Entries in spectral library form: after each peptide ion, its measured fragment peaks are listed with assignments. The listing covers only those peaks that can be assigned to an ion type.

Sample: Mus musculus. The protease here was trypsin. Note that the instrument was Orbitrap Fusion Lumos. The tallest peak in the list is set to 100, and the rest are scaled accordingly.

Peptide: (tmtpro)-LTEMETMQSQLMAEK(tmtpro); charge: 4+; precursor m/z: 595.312
198.087[8] <internal QS-H2O>;
216.098[13] <internal QS>;
260.106[10] <internal MQ>;
305.214[23] <tag ion>;
390.303[11] <a1>;
418.298[42] <b1>;
451.319[66] <y1>;
501.335[21] <b2-H2O>;
519.345[30] <b2>;
562.351[14] <y2-H2O>;
580.362[36] <y2>;
620.393[24] <a3>;
630.378[16] <b3-H2O>;
648.388[100] <b3>;
651.398[45] <y3>;
751.433[7] <a4>;
779.427[41] <b4>;
782.438[20] <y4>;
880.477[7] <a5>;
895.522[7] <y5>;
908.469[38] <b5>;
991.506[26] <b6-H2O>;
1009.517[26] <b6>;
1122.547[9] <b7-H2O>
Assignment confidence: 99%